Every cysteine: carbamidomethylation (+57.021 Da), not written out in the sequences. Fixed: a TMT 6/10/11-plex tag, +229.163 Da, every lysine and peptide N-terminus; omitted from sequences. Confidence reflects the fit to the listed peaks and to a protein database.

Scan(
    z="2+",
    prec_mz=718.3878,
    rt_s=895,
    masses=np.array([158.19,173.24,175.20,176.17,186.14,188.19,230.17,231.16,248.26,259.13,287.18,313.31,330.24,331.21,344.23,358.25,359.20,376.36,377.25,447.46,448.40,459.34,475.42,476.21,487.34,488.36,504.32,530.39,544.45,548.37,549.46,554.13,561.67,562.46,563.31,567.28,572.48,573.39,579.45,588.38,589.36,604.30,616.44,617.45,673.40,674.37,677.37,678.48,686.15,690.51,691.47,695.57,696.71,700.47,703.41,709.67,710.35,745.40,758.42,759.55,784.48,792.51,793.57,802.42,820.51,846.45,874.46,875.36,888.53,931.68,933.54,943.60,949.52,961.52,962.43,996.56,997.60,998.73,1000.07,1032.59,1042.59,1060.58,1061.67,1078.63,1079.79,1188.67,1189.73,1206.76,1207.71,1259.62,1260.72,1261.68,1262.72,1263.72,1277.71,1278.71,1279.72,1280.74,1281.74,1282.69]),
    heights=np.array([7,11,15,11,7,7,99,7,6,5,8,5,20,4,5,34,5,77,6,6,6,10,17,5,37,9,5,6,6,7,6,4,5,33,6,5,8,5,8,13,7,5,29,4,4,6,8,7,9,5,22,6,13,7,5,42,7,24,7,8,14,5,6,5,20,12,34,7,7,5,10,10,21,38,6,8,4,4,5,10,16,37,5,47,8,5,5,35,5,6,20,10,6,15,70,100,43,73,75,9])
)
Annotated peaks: y1 +K = 376.36, y2 +V = 475.42, y3 +S = 562.46, y4 +E = 691.47, y5 +E = 820.51, y6 +E = 949.52, y7 +E = 1078.63, b1 +Q = 358.25, b2 +E = 487.34, b3 +E = 616.44, b4 +E = 745.40, b5 +E = 874.46, b6 +S = 961.52, b7 +V = 1060.58, y3-H2O = 544.45, y4-H2O = 673.40, y4-NH3 = 674.37, b7-H2O = 1042.59, a1 = 330.24, a2 = 459.34, a3 = 588.38, a5 = 846.45, a6 = 933.54, a7 = 1032.59, p-H2O^2 = 709.67, b1 13C = 359.20, y1 13C = 377.25, b2 13C = 488.36, y3 13C = 563.31, b3 13C = 617.45, b5 13C = 875.36, b6 13C = 962.43, y7 13C = 1079.79
Likeliest peptide: QEEEESVK, near certain
Modified residues: only the fixed ones
Molecular formula: C55[13C]8H104N12[15N]2O23
Calculated mass: 1434.7608 Da
Bonds covered: 7 of 7
Organism: Homo sapiens
Observed mass: 1434.761 Da

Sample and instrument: Sample source (organism): Homo sapiens. For digestion, trypsin was used. How were the spectra acquired? On Orbitrap Fusion, using HCD. Fragment tolerance: 0.5 m/z.